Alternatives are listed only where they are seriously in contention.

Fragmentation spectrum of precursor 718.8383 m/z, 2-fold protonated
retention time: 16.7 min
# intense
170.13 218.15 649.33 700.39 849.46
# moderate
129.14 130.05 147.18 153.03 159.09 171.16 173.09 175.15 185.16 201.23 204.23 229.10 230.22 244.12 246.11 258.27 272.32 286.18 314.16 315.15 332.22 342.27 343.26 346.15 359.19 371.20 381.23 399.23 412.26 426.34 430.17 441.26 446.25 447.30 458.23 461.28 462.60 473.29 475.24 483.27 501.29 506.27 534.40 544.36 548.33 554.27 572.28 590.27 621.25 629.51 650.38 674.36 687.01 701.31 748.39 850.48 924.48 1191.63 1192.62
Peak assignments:
| m/z | ion |
|---|---|
| 147.18 | y1 +K |
| 204.23 | y2 +G |
| 332.22 | y3 +Q |
| 461.28 | y4 +E |
| 548.33 | y5 +S |
| 649.33 | y6 +T |
| 748.39 | y7 +V |
| 849.46 | y8 +T |
| 1191.63 | y12 |
| 246.11 | b2 +NM |
| 475.24 | b5 +GGD |
| 129.14 | y1-H2O |
| 314.16 | y3-H2O |
| 315.15 | y3-NH3 |
| 229.10 | b2-NH3 |
| 286.18 | b3-NH3 |
| 458.23 | b5-NH3 |
| 218.15 | a2 |
| 650.38 | y6 isotope |
| 850.48 | y8 isotope |
| 1192.62 | y12 isotope |
Peptide call: NMGGDITVTSEQGK 0.99
Theoretical neutral mass: 1435.6613 Da; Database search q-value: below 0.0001

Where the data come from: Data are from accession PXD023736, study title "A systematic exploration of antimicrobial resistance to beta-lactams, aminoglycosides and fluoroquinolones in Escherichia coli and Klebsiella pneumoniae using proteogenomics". Taxonomy: Escherichia coli. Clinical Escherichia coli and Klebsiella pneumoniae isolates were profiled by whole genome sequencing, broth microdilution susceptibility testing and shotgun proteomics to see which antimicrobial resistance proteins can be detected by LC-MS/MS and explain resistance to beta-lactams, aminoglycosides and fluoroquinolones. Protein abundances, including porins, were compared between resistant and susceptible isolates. Sample conditions: material: cell pellet; medium: Mueller-Hinton II broth; time: overnight culture. Protein cleavage by trypsin. Instrument used: Orbitrap Fusion Lumos. Fragmentation used: HCD. Fragment masses are of low resolution, good to about 0.5 m/z.